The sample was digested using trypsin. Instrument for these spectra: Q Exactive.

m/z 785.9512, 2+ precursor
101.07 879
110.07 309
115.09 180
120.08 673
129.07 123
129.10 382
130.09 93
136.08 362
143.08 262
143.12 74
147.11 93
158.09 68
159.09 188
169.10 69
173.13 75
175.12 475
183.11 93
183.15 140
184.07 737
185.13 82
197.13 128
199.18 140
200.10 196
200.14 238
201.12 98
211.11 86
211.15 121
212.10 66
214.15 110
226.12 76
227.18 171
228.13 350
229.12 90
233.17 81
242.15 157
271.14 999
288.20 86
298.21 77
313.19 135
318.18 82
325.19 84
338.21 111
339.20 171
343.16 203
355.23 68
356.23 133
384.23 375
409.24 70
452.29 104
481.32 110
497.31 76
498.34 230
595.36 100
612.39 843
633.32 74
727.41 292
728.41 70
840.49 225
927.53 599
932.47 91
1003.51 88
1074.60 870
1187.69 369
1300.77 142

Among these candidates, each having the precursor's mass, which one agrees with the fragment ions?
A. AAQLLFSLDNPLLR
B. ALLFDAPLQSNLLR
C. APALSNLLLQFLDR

Choice A, AAQLLFSLDNPLLR. b and y ions that find a matching peak: 14 for A, 5 for B and 2 for C.

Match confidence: confident, 99%
Fragment assignments: 175.12: y1, 288.20: y2, 498.34: y4, 612.39: y5, 727.41: y6, 840.49: y7, 927.53: y8, 1074.60: y9, 1187.69: y10, 1300.77: y11, 143.08: b2, 271.14: b3, 384.23: b4, 497.31: b5, 158.09: y1-NH3, 481.32: y4-NH3, 595.36: y5-NH3, 115.09: a2, 356.23: a4, 173.13: int. SL-CO, 183.11: int. SL-H2O, 183.15: int. PL-CO, 199.18: int. LL-CO, 200.10: int. AQ, 201.12: int. SL, 211.15: int. PL, 212.10: int. NP, 214.15: int. QL-CO, 227.18: int. LL, 229.12: int. LD, 242.15: int. QL, 313.19: int. AQL, 325.19: int. NPL, 343.16: int. LDN, 355.23: int. QLL, 101.07: imm(Q), 120.08: imm(F)